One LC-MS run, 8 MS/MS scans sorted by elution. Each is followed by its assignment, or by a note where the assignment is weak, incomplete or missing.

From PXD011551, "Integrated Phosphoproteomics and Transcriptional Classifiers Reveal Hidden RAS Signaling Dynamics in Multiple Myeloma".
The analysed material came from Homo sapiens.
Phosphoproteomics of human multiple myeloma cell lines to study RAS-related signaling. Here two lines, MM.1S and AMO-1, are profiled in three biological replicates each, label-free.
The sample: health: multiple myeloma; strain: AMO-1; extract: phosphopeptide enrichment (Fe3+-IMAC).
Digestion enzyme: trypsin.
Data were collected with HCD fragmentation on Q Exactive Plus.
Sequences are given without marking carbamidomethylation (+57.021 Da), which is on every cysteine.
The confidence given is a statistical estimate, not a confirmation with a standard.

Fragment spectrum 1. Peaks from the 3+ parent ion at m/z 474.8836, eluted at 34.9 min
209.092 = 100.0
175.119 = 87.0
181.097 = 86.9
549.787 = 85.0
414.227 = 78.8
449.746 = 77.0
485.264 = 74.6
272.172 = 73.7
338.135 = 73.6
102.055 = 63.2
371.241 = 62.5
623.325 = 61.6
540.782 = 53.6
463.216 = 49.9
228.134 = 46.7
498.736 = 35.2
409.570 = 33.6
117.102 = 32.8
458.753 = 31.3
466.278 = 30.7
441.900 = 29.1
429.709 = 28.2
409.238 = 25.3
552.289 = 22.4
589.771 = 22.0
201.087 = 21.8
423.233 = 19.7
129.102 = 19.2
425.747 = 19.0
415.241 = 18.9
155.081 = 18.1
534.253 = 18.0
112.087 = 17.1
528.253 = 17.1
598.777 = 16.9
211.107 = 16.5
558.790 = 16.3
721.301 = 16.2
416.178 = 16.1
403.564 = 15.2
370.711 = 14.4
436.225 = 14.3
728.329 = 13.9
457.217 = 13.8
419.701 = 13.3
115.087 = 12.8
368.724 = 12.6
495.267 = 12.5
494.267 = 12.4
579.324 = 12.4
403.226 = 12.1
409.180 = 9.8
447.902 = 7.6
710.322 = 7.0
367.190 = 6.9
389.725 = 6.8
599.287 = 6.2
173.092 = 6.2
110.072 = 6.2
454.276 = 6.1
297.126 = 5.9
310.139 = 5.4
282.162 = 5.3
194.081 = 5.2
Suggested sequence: EPEAASSRGS[+79.9663]PVR
Confidence: likely
Other candidates: EPEAASS[+79.9663]RGSPVR, unlikely
Organism: Homo sapiens
Labelled peaks (best match):
b2-18 209.092
y1 175.119
y11-98^2 549.787
y8-98^2 414.227
y9-98^2 449.746
y10-98^2 485.264
b3-18 338.135
a1 102.055
y3 371.241
y8^2 463.216
y9^2 498.736
y11-18^2 589.771
int EA 201.087
y10^2 534.253
immonium R-17 112.087
y11^2 598.777
y7-98^2 370.711
y7^2 419.701
int EA-28 173.092

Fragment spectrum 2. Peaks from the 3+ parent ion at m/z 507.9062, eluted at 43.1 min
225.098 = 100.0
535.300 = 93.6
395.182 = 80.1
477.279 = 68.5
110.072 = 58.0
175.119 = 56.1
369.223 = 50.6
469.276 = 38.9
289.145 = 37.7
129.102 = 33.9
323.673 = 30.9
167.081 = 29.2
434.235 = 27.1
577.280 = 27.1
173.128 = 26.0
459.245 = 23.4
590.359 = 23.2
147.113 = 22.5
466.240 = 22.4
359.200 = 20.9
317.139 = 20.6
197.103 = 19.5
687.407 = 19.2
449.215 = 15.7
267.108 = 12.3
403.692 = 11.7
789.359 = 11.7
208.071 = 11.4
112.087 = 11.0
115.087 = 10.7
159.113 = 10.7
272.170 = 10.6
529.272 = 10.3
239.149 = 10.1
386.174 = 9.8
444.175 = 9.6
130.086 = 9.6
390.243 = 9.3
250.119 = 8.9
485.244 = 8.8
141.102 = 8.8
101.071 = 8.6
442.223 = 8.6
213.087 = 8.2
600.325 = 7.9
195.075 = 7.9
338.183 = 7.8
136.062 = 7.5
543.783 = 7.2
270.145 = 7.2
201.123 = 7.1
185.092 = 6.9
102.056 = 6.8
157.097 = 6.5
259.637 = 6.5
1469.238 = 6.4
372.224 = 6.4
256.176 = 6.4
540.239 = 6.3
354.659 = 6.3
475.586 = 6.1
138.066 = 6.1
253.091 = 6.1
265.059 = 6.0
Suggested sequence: SHISDQS[+79.9663]PLSSKR
Confidence: confident
Other candidates: nothing close
Theoretical neutral mass: 1520.6984 Da
Organism: Homo sapiens
Labelled peaks:
b2 225.098
y4 477.279
immonium H 110.072
y1 175.119
y5 590.359
a2 197.103
y6 687.407
immonium R-17 112.087
y3 390.243
immonium Q 101.071
y11-98^2 600.325
b3 338.183
y10-98^2 543.783
b5 540.239

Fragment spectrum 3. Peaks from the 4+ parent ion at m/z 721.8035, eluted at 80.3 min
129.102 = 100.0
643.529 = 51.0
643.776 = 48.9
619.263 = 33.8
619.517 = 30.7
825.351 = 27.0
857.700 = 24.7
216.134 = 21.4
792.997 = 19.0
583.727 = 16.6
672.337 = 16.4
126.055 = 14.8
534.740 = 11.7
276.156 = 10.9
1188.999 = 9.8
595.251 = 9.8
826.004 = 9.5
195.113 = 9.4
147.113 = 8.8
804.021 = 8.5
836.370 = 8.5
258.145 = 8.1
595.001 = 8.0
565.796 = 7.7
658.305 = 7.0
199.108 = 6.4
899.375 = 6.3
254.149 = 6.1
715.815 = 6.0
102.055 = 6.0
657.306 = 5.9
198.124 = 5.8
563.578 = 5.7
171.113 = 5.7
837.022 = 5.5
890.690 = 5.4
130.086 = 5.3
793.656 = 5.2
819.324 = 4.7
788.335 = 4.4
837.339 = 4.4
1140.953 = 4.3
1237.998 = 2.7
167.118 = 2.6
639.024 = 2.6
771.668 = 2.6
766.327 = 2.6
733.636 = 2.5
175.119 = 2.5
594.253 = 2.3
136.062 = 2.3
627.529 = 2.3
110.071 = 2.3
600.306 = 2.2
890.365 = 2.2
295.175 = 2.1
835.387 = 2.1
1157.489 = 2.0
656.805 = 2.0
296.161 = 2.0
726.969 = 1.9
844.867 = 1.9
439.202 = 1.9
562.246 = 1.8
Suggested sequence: SKPPPTYES[+79.9663]EEEDKCKPM[+15.9949]SYEEK
Confidence: possible
Other candidates: SKPPPTY[+79.9663]ESEEEDKCKPM[+15.9949]SYEEK, unlikely; SKPPPT[+79.9663]YESEEEDKCKPM[+15.9949]SYEEK, unlikely
Organism: Homo sapiens
Labelled peaks (best match):
y1-18 129.102
b2 216.134
y2 276.156
y19-98^2 1188.999
y1 147.113
y2-18 258.145
y10^2 658.305
b2-17 199.108
y7 899.375
b5^2 254.149
y11^2 715.815
immonium E 102.055
b2-18 198.124
y13^3 563.578
y1-17 130.086
y19^2 1237.998
y9^2 594.253
y21^3 890.365
b3-18 295.175
y7-64 835.387
b3-17 296.161
y13^2 844.867
y10^3 439.202

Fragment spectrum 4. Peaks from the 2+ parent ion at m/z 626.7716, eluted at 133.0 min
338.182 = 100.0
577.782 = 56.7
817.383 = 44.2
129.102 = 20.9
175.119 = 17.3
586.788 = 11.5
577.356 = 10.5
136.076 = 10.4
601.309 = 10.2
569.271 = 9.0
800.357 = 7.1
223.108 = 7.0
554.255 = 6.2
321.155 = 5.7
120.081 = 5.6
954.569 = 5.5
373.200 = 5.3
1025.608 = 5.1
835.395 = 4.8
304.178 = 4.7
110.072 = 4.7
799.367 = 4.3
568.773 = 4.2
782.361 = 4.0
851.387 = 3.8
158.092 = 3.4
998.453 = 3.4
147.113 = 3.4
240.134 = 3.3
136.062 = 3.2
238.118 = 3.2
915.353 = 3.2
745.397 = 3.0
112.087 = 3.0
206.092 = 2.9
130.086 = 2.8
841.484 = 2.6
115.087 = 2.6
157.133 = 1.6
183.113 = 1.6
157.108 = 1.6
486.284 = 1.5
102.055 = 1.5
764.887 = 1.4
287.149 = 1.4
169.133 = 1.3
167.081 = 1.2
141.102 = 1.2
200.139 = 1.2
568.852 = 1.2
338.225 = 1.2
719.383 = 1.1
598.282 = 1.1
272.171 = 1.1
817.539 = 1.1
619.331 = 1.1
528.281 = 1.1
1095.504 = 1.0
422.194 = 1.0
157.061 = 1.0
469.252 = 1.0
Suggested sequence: RFS[+79.9663]LDTDYR
Confidence: confident
Other candidates: nothing close
Theoretical neutral mass: 1251.5285 Da
Organism: Homo sapiens
Labelled peaks:
y2 338.182
precursor-98^2 577.782
b7-98 817.383
y1 175.119
immonium Y 136.076
b5-98 601.309
y4 554.255
y2-17 321.155
immonium F 120.081
b3-98 373.200
b2 304.178
y6 782.361
y7-98 851.387
y1-17 158.092
y8-98 998.453
b7 915.353
immonium R-17 112.087
y1-18 157.108
b4-98 486.284
b2-17 287.149

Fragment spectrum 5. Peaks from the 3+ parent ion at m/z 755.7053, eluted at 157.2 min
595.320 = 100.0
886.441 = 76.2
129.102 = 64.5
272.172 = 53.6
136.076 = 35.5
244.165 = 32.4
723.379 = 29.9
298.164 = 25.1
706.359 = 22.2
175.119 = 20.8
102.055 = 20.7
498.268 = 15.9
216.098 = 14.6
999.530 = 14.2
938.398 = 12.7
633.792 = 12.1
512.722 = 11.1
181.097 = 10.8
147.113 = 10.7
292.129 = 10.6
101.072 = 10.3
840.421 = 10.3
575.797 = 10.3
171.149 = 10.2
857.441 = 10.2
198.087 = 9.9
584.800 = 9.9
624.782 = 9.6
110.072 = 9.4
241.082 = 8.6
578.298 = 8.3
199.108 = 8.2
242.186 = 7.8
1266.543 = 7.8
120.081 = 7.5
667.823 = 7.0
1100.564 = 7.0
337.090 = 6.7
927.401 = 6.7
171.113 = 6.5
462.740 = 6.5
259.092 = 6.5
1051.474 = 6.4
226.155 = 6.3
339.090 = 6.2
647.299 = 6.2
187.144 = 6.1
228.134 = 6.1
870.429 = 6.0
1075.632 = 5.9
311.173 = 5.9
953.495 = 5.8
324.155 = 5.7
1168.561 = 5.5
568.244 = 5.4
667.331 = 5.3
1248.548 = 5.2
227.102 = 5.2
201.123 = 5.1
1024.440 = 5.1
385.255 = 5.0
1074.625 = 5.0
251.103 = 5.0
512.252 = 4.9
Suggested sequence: IKAS[+79.9663]QSAGDINTIYQPPEPR
Confidence: possible
Other candidates: IKASQS[+79.9663]AGDINTIYQPPEPR, possible
Organism: Homo sapiens
Labelled peaks (best match):
y5 595.320
y7 886.441
y2 272.172
immonium Y 136.076
y6 723.379
y5^2 298.164
y6-17 706.359
y1 175.119
immonium E 102.055
y4 498.268
int QS 216.098
y8 999.530
b9 938.398
b12^2 633.792
int YQ 292.129
immonium Q 101.072
b9-98 840.421
int QS-18 198.087
b12-98^2 584.800
b12-18^2 624.782
y5-17 578.298
int PE-28 199.108
b2 242.186
y9 1100.564
b10 1051.474
int IN 228.134
int PPE 324.155
int PE 227.102

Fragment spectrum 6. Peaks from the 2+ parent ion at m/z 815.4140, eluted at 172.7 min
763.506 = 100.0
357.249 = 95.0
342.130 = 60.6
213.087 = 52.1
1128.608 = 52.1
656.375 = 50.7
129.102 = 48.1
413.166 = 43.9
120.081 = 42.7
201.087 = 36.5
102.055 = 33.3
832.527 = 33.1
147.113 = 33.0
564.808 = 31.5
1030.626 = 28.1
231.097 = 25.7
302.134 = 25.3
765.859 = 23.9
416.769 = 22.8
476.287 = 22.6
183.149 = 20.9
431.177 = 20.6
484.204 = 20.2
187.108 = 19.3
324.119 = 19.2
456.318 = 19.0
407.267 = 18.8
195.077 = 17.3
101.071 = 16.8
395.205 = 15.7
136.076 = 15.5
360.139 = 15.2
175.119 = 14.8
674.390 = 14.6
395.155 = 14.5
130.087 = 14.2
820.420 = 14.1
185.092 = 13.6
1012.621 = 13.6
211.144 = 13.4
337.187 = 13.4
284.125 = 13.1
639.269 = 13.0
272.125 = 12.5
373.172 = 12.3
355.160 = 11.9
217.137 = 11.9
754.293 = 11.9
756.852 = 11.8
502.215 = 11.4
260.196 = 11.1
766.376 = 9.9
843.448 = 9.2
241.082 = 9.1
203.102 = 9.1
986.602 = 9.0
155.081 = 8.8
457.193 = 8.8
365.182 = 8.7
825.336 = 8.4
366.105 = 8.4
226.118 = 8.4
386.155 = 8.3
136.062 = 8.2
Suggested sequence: ETEAAPTS[+79.9663]PPIVPLK
Confidence: confident
Other candidates: nothing close
Theoretical neutral mass: 1628.8063 Da
Organism: Homo sapiens
Labelled peaks:
y7 763.506
y3 357.249
b3-18 342.130
b2-18 213.087
y10 1128.608
y1-18 129.102
b4-18 413.166
int EA 201.087
a1 102.055
y8-98 832.527
y1 147.113
y10^2 564.808
y10-98 1030.626
b2 231.097
int TEA 302.134
y8-98^2 416.769
int PI-28 183.149
b4 431.177
b5-18 484.204
y4 456.318
int PPIV 407.267
b3 360.139
y1-17 130.087
int PI 211.144
int TEA-18 284.125
int EAA 272.125
int TEAA 373.172
b5 502.215
y2 260.196
a2 203.102
int PTS[+79.9663] 366.105

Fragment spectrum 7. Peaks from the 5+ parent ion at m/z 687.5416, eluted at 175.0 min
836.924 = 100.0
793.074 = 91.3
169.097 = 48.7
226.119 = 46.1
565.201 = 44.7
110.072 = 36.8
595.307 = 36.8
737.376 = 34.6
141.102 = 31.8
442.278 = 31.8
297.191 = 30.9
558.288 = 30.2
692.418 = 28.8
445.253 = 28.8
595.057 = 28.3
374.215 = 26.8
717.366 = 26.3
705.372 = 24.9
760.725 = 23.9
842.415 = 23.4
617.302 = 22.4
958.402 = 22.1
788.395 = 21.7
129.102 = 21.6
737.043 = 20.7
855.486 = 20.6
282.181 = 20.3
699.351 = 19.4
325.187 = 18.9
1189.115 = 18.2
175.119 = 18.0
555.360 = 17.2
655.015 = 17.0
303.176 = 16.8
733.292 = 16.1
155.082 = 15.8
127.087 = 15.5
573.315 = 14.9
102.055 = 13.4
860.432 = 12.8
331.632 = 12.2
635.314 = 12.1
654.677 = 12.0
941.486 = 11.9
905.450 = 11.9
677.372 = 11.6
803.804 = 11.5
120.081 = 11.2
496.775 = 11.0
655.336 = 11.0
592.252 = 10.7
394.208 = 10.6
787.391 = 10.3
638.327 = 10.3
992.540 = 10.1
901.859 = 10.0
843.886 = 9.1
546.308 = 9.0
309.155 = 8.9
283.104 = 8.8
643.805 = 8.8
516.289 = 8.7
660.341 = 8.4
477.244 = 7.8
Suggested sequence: AST[+79.9663]PQPAPAGVPALASQHPPEEEVHYHLPVAR
Confidence: likely
Other candidates: AS[+79.9663]TPQPAPAGVPALASQHPPEEEVHYHLPVAR, unlikely
Organism: Homo sapiens
Labelled peaks (best match):
y14^2 836.924
y21^3 793.074
int PA 169.097
int PQ 226.119
b5 565.201
immonium H 110.072
y19^3 M+1 737.376
int PA-28 141.102
y4 442.278
y14^3 558.288
y6 692.418
y20^3 760.725
b10 958.402
y13^2 788.395
y19^3 737.043
y7 855.486
int PAL 282.181
y18^3 699.351
int PAGV 325.187
y21^2 1189.115
y1 175.119
y5 555.360
b7 733.292
immonium E 102.055
b10-98 860.432
b7-98 635.314
y15^2 905.450
y8^2 496.775
int PQPA 394.208
y8 992.540
y9^2 546.308

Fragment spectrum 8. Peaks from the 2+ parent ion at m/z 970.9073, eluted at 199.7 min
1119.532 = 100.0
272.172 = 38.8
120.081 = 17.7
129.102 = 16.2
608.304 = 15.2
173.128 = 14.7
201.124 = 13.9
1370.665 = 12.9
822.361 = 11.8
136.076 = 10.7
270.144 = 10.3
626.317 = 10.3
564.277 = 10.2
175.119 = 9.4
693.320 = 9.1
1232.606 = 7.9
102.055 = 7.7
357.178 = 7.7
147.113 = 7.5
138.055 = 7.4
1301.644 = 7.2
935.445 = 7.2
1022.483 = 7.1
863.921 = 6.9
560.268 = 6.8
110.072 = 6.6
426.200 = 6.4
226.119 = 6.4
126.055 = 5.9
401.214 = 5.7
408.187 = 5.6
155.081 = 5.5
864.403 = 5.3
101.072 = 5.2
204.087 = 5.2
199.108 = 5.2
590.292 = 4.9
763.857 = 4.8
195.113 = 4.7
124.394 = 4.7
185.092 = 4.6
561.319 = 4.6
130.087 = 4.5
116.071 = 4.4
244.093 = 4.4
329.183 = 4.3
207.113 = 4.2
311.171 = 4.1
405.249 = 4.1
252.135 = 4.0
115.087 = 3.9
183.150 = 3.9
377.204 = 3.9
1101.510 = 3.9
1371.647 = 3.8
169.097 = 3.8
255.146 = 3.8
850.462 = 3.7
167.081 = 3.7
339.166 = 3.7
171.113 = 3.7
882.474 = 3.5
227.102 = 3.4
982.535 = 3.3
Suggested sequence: TVS[+79.9663]SSS[+79.9663]LPSLEEYEPR
Confidence: possible
Other candidates: TVSS[+79.9663]SS[+79.9663]LPSLEEYEPR, unlikely; TVS[+79.9663]SS[+79.9663]SLPSLEEYEPR, unlikely; TVSSS[+79.9663]S[+79.9663]LPSLEEYEPR, unlikely
Organism: Homo sapiens
Labelled peaks (best match):
y9 1119.532
y2 272.172
y10-17^2 608.304
a2 173.128
b2 201.124
y6 822.361
immonium Y 136.076
b3-98 270.144
y4 564.277
y1 175.119
y5 693.320
y10 1232.606
immonium E 102.055
b4-98 357.178
y11-98 1301.644
y7 935.445
y8 1022.483
y9^2 560.268
y3 401.214
int EP-28 199.108
int PS 185.092
y9-18 1101.510
y2-17 255.146
int PS-18 167.081
int EP 227.102